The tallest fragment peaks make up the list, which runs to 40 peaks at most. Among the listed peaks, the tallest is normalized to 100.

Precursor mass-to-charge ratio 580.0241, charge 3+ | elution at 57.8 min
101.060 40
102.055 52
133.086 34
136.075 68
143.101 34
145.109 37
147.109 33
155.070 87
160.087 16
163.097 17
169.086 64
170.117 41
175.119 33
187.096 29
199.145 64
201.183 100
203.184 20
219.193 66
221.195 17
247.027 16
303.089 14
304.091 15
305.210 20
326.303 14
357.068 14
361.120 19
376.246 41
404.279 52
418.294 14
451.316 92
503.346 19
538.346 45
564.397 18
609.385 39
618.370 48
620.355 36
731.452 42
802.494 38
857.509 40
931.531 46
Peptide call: [iTRAQ8plex]-VVDLAEVVASK[iTRAQ8plex] (0.99)
Mods: an iTRAQ 8-plex tag on the N-terminus and an iTRAQ 8-plex tag on K11; Elemental formula: C64[13C]14H136N18[15N]2O23; Bond coverage: 9 of 10; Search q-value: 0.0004; Protein: Glyceraldehyde-3-phosphate dehydrogenase (MAE_25030, B0JHH3); Position in protein: 325-335; Residues whose order the peaks leave open: none
Peak assignments:
- y1, 451.316
- y2, 538.346
- y3, 609.385
- b1, 404.279
- b2, 503.346
- b3, 618.370
- b4, 731.452
- b5, 802.494
- b6, 931.531
- immonium E, 102.055
- cleaved tag, 305.210

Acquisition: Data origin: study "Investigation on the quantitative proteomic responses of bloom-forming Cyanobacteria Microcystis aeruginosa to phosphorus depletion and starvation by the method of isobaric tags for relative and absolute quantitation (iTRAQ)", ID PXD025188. The sample was prepared from Microcystis aeruginosa. Sample conditions: strain: FACHB-905; material: cells; medium: BG-11 with varied phosphorus; time: 7 days; mixed conditions: phosphorus 5.4 mg/L (2 replicates), 0.054 mg/L (3 replicates), 0 mg/L (3 replicates); fraction: SCX fraction 5. The digest was prepared with trypsin. Recorded with HCD fragmentation (instrument: Q Exactive HF).